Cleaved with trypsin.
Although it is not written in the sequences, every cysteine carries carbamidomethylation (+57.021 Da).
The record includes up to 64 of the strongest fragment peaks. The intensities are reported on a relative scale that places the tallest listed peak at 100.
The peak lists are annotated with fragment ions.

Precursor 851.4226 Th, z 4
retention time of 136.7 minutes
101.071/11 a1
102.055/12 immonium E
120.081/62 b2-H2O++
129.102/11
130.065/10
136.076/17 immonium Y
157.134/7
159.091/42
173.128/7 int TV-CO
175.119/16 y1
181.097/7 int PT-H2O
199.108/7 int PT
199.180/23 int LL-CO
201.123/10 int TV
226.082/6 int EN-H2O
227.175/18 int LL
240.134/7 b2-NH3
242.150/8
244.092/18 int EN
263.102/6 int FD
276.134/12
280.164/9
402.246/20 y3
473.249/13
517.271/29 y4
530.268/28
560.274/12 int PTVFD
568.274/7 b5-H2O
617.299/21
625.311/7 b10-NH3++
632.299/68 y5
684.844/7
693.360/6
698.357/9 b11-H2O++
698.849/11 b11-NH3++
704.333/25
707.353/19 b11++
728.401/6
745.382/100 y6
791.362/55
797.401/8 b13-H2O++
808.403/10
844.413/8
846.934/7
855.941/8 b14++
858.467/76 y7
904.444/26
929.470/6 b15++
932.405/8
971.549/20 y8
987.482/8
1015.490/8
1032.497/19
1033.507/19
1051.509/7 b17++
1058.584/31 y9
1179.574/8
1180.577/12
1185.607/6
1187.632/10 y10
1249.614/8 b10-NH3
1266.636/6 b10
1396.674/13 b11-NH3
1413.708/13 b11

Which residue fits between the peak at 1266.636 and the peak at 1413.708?
Peak-to-peak difference 147.072; matches phenylalanine (F), residue mass 147.068.

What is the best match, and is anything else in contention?
- QKDVDKEFYLFPTVFDENESLLLDDNIR - almost certain, 99%

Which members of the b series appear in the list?
b10, b11, b14, b15 and b17.